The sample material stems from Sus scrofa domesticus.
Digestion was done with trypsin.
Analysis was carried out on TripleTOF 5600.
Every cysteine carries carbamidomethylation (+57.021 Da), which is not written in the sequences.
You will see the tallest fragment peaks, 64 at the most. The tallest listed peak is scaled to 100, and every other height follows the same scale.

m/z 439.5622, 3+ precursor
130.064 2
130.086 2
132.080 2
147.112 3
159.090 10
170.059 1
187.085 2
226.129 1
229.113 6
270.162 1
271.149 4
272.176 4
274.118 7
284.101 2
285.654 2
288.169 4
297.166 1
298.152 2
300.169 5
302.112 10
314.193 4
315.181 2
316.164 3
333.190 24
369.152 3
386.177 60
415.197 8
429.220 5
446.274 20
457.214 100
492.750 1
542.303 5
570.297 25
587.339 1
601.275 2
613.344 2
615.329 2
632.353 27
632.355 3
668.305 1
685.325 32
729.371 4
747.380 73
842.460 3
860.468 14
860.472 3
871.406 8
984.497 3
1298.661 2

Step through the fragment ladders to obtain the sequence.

The precursor sits at m/z 439.5622 with charge 3+, so the neutral mass is 1315.665 Da.

y series (read from the C-terminus; start 19.018, water plus a proton):
y1 147.112: +128.094 = K
y2 333.190: +186.078 = W
y3 446.274: +113.084 = L/I
y4 632.355: +186.081 = W
y5 747.380: +115.025 = D
y6 860.468: +113.088 = L/I
Final y -> MH+: 456.20 = residues not identified by this step

b ladder, read from the N-terminal end, beginning with a proton (1.007):
b2 271.149: +270.142 = tentatively N + R, order unknown
b3 386.177: +115.028 = D
b4 457.214: +71.037 = A
b5 570.297: +113.083 = L/I
b6 685.325: +115.028 = D
b7 871.406: +186.081 = W
b8 984.497: +113.091 = L/I
From: last b ion; to: whole peptide (MH+ - H2O); difference: 314.16 = tentatively K + W, order unknown

Result: (270.142 Da)DALDWLWK, incomplete where a mass is shown. Read L as L or I.

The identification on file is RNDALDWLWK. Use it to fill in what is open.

270.142: RN, 270.144 by calculation
Total: 1315.667 Da calculated, 1315.665 Da from the precursor.

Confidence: 0.99
Annotated peaks: y1-NH3+ (130.09), y1+ (147.11), imm(W) (159.09), b4++ (229.11), b2+ (271.15), int(WL-CO) (272.18), int(DW-CO) (274.12), b5++ (285.65), int(WL) (300.17), int(DW) (302.11), y2-H2O+ (315.18), y2-NH3+ (316.16), y2+ (333.19), b3-NH3+ (369.15), b3+ (386.18), int(LDW) (415.20), a4+ (429.22), y3+ (446.27), b4+ (457.21), b8++ (492.75), a5+ (542.30), b5+ (570.30), int(DWLW) (601.28), y4-NH3+ (615.33), y4+ (632.36), b6-NH3+ (668.31), b6+ (685.33), y5-H2O+ (729.37), y5+ (747.38), y6-H2O+ (842.46), y6+ (860.47), b7+ (871.41), b8+ (984.50)